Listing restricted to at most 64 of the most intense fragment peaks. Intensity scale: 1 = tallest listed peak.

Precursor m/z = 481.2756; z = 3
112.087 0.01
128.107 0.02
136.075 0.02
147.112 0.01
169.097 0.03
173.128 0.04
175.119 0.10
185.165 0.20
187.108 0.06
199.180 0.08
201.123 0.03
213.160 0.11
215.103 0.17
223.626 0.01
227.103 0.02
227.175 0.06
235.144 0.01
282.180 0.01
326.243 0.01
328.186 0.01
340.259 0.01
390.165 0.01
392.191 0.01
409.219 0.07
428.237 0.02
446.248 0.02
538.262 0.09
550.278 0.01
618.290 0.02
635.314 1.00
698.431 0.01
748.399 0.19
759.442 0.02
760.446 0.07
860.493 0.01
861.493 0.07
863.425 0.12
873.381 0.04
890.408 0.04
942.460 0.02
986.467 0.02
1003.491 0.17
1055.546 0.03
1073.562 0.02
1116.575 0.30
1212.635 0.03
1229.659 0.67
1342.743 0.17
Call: VLLLINNTDRDR, 0.99
Mods: none
Elemental formula: C61H108N20O20
Calculated mass: 1440.8049 Da
Precursor mass error: +0.1 ppm
Share of listed intensity explained: 49%
Cleavages seen: 7 of 11
Observed mass: 1440.805 Da
Fragment matches: y1 175.119, y3 446.248, y3^2 223.626, y7 890.408, y8 1003.491, y9 1116.575, y10 1229.659, y11 1342.743, b2 213.160, b3 326.243, y3-H2O 428.237, y7-NH3 873.381, y8-NH3 986.467, y9-NH3^2 550.278, y10-NH3 1212.635, a2 185.165, internal LL-CO 199.180, internal LL 227.175, internal LLL 340.259, imm R-NH3 112.087

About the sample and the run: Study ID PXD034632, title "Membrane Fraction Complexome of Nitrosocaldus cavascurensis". Species: Candidatus Nitrosocaldus cavascurensis. Sample details: material: cell membrane fraction; medium: freshwater medium with 1 mM ammonium chloride and 1 mM pyruvate; setting: bioreactor batch culture at 68 °C, pH 7.0; extract: n-dodecyl-beta-D-maltoside solubilized membrane proteins, blue-native PAGE gel bands. Cleaved with trypsin. Instrument for these spectra: Q Exactive HF. Where isotope peaks gave a fragment's charge, it was converted to its singly charged m/z.